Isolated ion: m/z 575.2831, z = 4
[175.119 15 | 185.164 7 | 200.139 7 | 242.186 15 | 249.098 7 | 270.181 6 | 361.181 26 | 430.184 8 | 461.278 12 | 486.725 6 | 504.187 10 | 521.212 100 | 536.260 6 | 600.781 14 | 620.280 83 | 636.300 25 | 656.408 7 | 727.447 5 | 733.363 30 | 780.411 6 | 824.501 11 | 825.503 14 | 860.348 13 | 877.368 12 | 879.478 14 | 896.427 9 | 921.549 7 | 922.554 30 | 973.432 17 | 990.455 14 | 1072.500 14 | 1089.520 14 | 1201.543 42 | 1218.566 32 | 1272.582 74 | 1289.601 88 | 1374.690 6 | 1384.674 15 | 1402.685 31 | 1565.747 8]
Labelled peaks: 521.212: y4, 1289.601: b11, 620.280: y5, 1272.582: b11-17, 1201.543: b10-17, 1218.566: b10, 1402.685: b12, 733.363: y6, 361.181: y3, 636.300: b11-18^2, 973.432: b8-17, 175.119: y1, 1384.674: b12-18, 600.781: b10-18^2, 1072.500: b9-17, 1089.520: b9, 990.455: b8, 860.348: b7-17, 877.368: b7, 504.187: y4-17, 896.427: y7, 430.184: b7-18^2, 1565.747: b13, 249.098: b2-17, 486.725: b8-18^2, 536.260: b9-18^2, 1374.690: a12
Best candidate: QHLC[+57.0215]GSH[+57.0215]LVEALYLVC[+57.0215]GER, possible; else [+57.0215]-QHLC[+57.0215]GSHLVEALYLVC[+57.0215]GER, unlikely; else QH[+57.0215]LC[+57.0215]GSHLVEALYLVC[+57.0215]GER, unlikely
Too few site-determining ions to place the modification firmly.
Observed mass: 2297.103 Da

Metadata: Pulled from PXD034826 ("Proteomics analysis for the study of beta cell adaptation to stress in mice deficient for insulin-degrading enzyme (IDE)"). Species of origin: Mus musculus. Sample details: strain: NOD; material: pancreatic islets. The peptides result from digestion with trypsin. The spectra were recorded on timsTOF. Charge deconvolution was applied to those fragments whose charge was readable.